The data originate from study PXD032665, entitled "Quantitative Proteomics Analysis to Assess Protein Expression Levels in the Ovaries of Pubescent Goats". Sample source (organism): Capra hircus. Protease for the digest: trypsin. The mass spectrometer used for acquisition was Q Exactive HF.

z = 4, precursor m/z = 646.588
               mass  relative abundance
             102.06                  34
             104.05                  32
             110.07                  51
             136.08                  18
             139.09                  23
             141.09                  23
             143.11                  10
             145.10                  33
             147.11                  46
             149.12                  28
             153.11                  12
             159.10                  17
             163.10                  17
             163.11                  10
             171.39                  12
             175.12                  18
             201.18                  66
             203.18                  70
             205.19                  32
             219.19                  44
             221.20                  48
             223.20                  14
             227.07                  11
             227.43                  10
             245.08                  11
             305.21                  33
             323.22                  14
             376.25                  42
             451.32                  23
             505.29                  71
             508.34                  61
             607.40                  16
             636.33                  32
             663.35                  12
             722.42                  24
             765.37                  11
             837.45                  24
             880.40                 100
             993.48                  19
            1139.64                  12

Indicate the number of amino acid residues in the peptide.
Length: 15 residues.

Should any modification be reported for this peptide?
Yep: an iTRAQ 8-plex tag on the N-terminus, oxidation on M7, an iTRAQ 8-plex tag on K10 and an iTRAQ 8-plex tag on K15.

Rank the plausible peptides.
1. [iTRAQ8plex]-AEMEDLM[Oxidation]SSK[iTRAQ8plex]DDVGK[iTRAQ8plex] [99%]

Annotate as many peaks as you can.
| m/z | ion |
|---|---|
| 102.06 | Imm-E |
| 104.05 | Imm-M |
| 305.21 | whole tag |
| 376.25 | b1 |
| 451.32 | y1 |
| 505.29 | b2 |
| 508.34 | y2 |
| 607.40 | y3 |
| 636.33 | b3 |
| 722.42 | y8++ |
| 765.37 | b4 |
| 837.45 | y5 |
| 880.40 | b5 |
| 993.48 | b6 |

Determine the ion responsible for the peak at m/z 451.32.
That peak, m/z 451.32, is y1: the last residue (K), charge 1+.

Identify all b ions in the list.
b1, b2, b3, b4, b5 and b6.

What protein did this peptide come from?
Myosin-9 (A0A8C2N6Z5), residues 1591 to 1605 (not unique: other genes encoding it, 6).

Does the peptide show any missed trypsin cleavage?
1; cleavage was missed after K10.